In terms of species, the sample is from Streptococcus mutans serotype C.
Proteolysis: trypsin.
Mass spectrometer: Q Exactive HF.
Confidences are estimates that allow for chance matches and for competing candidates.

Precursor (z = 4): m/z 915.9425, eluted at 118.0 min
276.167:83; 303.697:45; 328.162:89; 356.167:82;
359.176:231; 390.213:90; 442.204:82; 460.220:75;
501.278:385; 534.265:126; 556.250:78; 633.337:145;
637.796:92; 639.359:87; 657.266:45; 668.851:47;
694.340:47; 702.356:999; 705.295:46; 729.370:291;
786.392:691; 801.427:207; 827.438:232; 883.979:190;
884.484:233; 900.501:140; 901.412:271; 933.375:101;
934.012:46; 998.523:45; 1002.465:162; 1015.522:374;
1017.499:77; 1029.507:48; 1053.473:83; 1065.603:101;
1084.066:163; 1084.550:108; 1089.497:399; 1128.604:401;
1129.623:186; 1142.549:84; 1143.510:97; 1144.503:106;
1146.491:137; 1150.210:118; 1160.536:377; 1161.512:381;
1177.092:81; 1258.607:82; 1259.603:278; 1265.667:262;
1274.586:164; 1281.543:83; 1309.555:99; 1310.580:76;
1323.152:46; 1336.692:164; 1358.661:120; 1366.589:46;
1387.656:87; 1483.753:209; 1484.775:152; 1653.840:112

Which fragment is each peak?
390.213 (y3); 534.265 (y5); 702.356 (y7); 801.427 (y8); 900.501 (y9); 1015.522 (y10); 1128.604 (y11); 1265.667 (y12); 633.337 (y12(2+)); 1336.692 (y13); 668.851 (y13(2+)); 1483.753 (y14); 827.438 (y16(2+)); 883.979 (y17(2+)); 1084.066 (y21(2+)); 328.162 (b3); 442.204 (b4); 1146.491 (b10); 1309.555 (b11); 1366.589 (b12); 1089.497 (b20(2+)); 460.220 (y4-17); 1387.656 (y26-17(2+)); 556.250 (internal PAGSGW); 884.484 (y17(2+) M+1)

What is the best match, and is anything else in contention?
- NVNNYAGHFEYGQGDEVLGIFAHLDVVPAGSGWK [99%]

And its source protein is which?
Dipeptidase PepV (pepV, A0AAX1K3M4), residues 65 to 98.

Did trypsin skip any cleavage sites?
Missed sites: 0.

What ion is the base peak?
m/z 702.356 is assigned as y7, that is, the last 7 residues (PAGSGWK), charge 1+.

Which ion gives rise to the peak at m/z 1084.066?
m/z: 1084.066 | Ion: y21(2+) | Description: the last 21 residues (GDEVLGIFAHLDVVPAGSGWK), charge 2+